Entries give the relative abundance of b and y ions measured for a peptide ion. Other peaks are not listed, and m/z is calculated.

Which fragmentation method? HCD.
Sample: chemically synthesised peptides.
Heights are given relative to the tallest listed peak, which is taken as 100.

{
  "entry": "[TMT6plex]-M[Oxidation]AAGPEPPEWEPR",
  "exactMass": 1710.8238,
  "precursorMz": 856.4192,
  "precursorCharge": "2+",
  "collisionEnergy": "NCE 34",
  "mass_to_charge": [175.119,272.172,377.206,401.214,448.243,455.725,519.280,576.301,587.294,802.397,813.389,910.442,1125.545,1136.537,1193.559,1264.596,1335.633,1440.667],
  "height": [11,100,17,2,9,1,10,7,24,18,4,65,3,11,17,10,14,2],
  "assignment": ["y1","y2","b1","y3","b2","y7(2+)","b3","b4","y4","b6","y6","y7","b9","y9","y10","y11","y12","b11"]
}

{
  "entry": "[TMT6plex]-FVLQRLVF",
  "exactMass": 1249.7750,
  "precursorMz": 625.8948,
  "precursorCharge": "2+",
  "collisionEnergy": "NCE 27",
  "mass_to_charge": [166.086,265.155,377.239,437.279,437.779,476.307,493.821,543.355,589.391,662.398,717.450,775.482,874.551],
  "height": [4,7,19,36,17,14,13,100,16,4,4,10,15],
  "assignment": ["y1","y2","b1","b5(2+)","y7(2+)","b2","b6(2+)","b7(2+)","b3","y5","b4","y6","y7"]
}

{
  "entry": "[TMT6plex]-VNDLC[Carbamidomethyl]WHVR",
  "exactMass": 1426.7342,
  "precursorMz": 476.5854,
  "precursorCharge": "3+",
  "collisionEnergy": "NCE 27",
  "mass_to_charge": [175.119,206.127,274.187,299.166,329.239,379.182,411.246,435.724,443.282,558.308,577.784,597.326,627.319,671.393,757.356,831.423,1017.503],
  "height": [14,11,17,14,4,22,43,25,10,100,7,51,2,34,34,15,3],
  "assignment": ["y1","y3(2+)","y2","y4(2+)","b1","y5(2+)","y3","y6(2+)","b2","b3","b7(2+)","y4","b8(2+)","b4","y5","b5","b6"]
}

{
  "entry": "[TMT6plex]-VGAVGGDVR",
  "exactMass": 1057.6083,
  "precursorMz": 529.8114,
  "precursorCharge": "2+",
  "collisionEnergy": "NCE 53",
  "mass_to_charge": [175.119,274.187,329.239,386.260,457.297,556.366,613.387,670.409,730.384,785.435],
  "height": [76,100,12,21,24,3,2,1,1,3],
  "assignment": ["y1","y2","b1","b2","b3","b4","b5","b6","y8","b7"]
}